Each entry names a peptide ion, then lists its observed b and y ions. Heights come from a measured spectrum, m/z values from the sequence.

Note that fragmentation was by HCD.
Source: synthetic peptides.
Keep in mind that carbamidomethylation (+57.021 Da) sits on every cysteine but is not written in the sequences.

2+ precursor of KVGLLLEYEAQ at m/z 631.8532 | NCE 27
```text
[147.076,999] y1,
[218.114,609] y2,
[228.171,40] b2,
[285.192,20] b3,
[347.156,50] y3,
[398.276,90] b4,
[510.219,80] y4,
[511.360,120] b5,
[523.300,50] b9++,
[558.819,30] b10++,
[624.444,200] b6,
[639.262,50] y5,
[752.346,40] y6,
[753.487,250] b7,
[865.430,30] y7,
[916.550,180] b8,
[1045.593,460] b9,
[1116.630,509] b10
```

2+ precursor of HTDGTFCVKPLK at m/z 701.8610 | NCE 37
```text
[147.113,549] y1,
[239.114,599] b2,
[260.197,290] y2,
[354.141,140] b3,
[357.250,999] y3,
[485.345,250] y4,
[512.210,100] b5,
[659.278,130] b6,
[819.309,330] b7,
[918.377,110] b8,
[1046.472,90] b9,
[1265.656,100] y11
```

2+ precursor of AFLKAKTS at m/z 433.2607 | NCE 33
```text
[106.050,130] y1,
[207.098,310] y2,
[219.113,939] b2,
[324.208,290] y6++,
[335.193,330] y3,
[380.739,310] b7++,
[397.742,410] y7++,
[406.230,539] y4,
[460.292,140] b4,
[531.329,140] b5,
[534.325,999] y5,
[647.409,909] y6,
[659.424,110] b6
```

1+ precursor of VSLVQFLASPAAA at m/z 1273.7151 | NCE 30
```text
[187.108,110] b2,
[300.192,689] b3,
[329.182,999] y4,
[399.260,380] b4,
[416.214,310] y5,
[527.319,310] b5,
[600.335,110] y7,
[674.387,749] b6,
[747.404,150] y8,
[787.471,440] b7,
[858.508,320] b8,
[945.540,170] b9
```

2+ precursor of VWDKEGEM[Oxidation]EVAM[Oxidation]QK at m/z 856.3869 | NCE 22
```text
[147.113,49] y1,
[275.171,164] y2,
[286.155,213] b2,
[401.182,180] b3,
[422.207,328] y3,
[493.244,573] y4,
[529.277,131] b4,
[592.312,213] y5,
[656.300,770] y11++,
[658.320,459] b5,
[713.813,999] y12++,
[783.334,147] b13++,
[806.853,360] y13++,
[844.384,311] b7,
[868.390,229] y7,
[1054.454,606] y9,
[1120.462,180] b9,
[1183.497,590] y10,
[1219.530,426] b10,
[1290.567,246] b11,
[1426.619,197] y12,
[1437.603,131] b12
```

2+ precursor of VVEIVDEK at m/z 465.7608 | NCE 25
```text
[147.113,20] y1,
[199.144,500] b2,
[276.155,110] y2,
[328.187,100] b3,
[391.182,90] y3,
[416.227,50] y7++,
[441.271,30] b4,
[490.251,120] y4,
[603.335,180] y5,
[732.377,999] y6,
[831.446,150] y7
```

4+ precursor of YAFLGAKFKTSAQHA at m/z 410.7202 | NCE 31
```text
[227.114,410] y2,
[235.108,110] b2,
[307.648,20] y6++,
[355.172,40] y3,
[382.176,20] b3,
[382.540,40] y11+++,
[420.235,180] y12+++,
[426.210,80] y4,
[469.258,100] y13+++,
[492.937,30] y14+++,
[509.277,160] y9++,
[513.242,210] y5,
[544.796,110] y10++,
[573.307,999] y11++,
[614.289,190] y6,
[629.849,839] y12++,
[703.383,120] y13++,
[742.384,150] y7,
[889.453,180] y8,
[1017.548,30] y9
```

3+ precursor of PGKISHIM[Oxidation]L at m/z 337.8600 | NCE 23
```text
[132.102,180] y1,
[155.081,50] b2,
[279.137,60] y2,
[283.176,40] b3,
[310.679,350] b6++,
[367.221,999] b7++,
[392.221,30] y3,
[396.261,20] b4,
[440.739,819] b8++,
[457.760,30] y8++,
[616.312,10] y5,
[620.352,140] b6,
[729.396,10] y6,
[733.436,20] b7
```

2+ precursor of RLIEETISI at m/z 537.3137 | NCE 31
```text
[132.102,380] y1,
[219.134,969] y2,
[321.184,10] b5++,
[332.218,20] y3,
[371.708,50] b6++,
[383.277,90] b3,
[471.766,100] b8++,
[512.319,120] b4,
[641.362,310] b5,
[742.409,999] b6,
[855.493,809] b7,
[942.525,310] b8
```

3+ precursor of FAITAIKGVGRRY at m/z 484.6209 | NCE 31
```text
[219.113,280] b2,
[332.197,20] b3,
[418.248,30] y7++,
[474.791,80] y8++,
[510.309,260] y9++,
[560.833,959] y10++,
[617.366,999] b6,
[652.893,490] y12++
```